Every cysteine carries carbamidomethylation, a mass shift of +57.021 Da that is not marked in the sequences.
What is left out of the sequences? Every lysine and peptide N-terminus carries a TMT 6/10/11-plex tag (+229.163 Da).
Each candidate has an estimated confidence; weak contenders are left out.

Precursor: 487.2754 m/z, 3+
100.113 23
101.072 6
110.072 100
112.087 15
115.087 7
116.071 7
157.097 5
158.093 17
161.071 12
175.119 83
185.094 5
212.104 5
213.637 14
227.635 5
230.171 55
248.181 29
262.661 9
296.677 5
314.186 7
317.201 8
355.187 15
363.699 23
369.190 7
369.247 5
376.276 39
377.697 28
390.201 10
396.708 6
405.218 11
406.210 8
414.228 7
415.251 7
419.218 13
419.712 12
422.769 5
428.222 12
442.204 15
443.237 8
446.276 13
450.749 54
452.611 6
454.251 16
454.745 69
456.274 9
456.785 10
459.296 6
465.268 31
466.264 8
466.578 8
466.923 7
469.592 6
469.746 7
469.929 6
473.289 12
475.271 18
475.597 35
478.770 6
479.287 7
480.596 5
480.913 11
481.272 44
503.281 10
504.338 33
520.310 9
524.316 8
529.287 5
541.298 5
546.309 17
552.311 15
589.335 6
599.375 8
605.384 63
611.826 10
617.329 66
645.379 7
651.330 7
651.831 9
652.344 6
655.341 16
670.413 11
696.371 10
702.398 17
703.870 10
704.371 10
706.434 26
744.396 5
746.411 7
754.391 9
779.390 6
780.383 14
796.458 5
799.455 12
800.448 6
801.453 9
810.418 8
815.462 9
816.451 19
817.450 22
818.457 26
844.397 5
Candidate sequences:
1. CLNHTTQK	99%
Protein: Acid ceramidase (Asah1, Q6P7S1)
Stretches of unproven order: none
Ions assigned:
101.072,immonium Q
110.072,immonium H
230.171,cleaved tag
376.276,y(1)
377.697,b(4)(2+)
390.201,b(1)
419.218,b(5)-H2O(2+)
419.712,b(5)-NH3(2+)
428.222,b(5)(2+)
469.746,b(6)-H2O(2+)
481.272,prec-H2O(3+)
503.281,b(2)
504.338,y(2)
589.335,a(3)
605.384,y(3)
617.329,b(3)
706.434,y(4)
754.391,b(4)

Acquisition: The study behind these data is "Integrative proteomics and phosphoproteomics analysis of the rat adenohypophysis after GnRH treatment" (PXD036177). The sample comes from Rattus norvegicus. Experimental condition: material: adenohypophysis; multiplexed conditions: negative control and GnRH (gonadorelin) treated. Protease for the digest: trypsin. Mass spectrometer Q Exactive HF, fragmentation HCD.